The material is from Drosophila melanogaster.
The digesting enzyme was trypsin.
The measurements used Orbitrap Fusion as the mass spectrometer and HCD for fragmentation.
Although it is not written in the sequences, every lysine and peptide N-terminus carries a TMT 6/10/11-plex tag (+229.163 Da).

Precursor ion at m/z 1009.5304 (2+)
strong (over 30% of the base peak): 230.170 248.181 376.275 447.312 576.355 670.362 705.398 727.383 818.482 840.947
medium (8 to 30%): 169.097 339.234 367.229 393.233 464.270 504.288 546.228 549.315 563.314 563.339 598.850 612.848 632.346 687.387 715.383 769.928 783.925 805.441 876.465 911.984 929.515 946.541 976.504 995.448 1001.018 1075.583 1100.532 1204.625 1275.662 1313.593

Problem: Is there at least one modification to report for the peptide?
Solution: The answer is no.

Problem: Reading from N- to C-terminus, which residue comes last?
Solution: Residue: lysine (K).

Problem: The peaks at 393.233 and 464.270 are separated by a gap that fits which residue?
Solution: Difference 71.037, in line with alanine (A) (residue mass 71.037).

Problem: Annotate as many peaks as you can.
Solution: tag ion (230.170); y1 (376.275); b1 (393.233); b2 (464.270); b3 (563.339); b5 (805.441); p-NH3^2 (1001.018); y7 (1100.532)

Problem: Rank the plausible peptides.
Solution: YAVQNLSSEEYEK
P(correct): 99%